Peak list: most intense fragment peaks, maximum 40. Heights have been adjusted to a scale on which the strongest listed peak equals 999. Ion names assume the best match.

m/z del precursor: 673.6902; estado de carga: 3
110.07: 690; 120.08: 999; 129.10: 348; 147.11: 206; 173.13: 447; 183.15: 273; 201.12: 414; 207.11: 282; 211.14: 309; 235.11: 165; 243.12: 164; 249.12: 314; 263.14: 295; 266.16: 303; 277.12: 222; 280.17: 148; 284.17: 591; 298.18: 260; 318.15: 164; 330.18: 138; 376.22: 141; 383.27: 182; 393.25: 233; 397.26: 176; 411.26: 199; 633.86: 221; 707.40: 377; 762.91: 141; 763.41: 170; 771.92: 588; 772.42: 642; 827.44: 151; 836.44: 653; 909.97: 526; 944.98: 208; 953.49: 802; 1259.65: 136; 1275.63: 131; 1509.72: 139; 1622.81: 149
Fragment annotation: [(147.11, "y1 +K"), (284.17, "y2 +H"), (397.26, "y3 +I"), (633.86, "y11^2"), (707.40, "y12^2 +F"), (771.92, "y13^2 +E"), (836.44, "y14^2 +E"), (909.97, "y15^2 +F"), (953.49, "y16^2 +S"), (201.12, "b2 +IS"), (1622.81, "b14"), (129.10, "y1-H2O"), (266.16, "y2-H2O"), (762.91, "y13-H2O^2"), (763.41, "y13-NH3^2"), (827.44, "y14-H2O^2"), (944.98, "y16-NH3^2"), (330.18, "b3-H2O"), (173.13, "a2"), (207.11, "int. SF-CO"), (235.11, "int. SF"), (249.12, "int. FE-CO"), (277.12, "int. FE"), (110.07, "immonium H"), (120.08, "immonium F"), (772.42, "y13^2+i")]
Peptide candidates:
#1 ISFEEFSAVVRDLEIHK (confidence 99%)
Modifications: none
Chemical formula: C92H143N23O28
Theoretical neutral mass: 2018.0473 Da
Precursor error: +0.7 ppm
Matched intensity: 78%
Neutral mass: 2018.049 Da
Residues whose order the peaks leave open: S7-E14

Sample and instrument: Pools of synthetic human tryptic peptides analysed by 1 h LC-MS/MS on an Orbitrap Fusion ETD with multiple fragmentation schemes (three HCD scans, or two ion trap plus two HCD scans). Recorded for this sample: run type: standard. Precursor fragmentation: HCD. Sample: chemically synthesised peptides.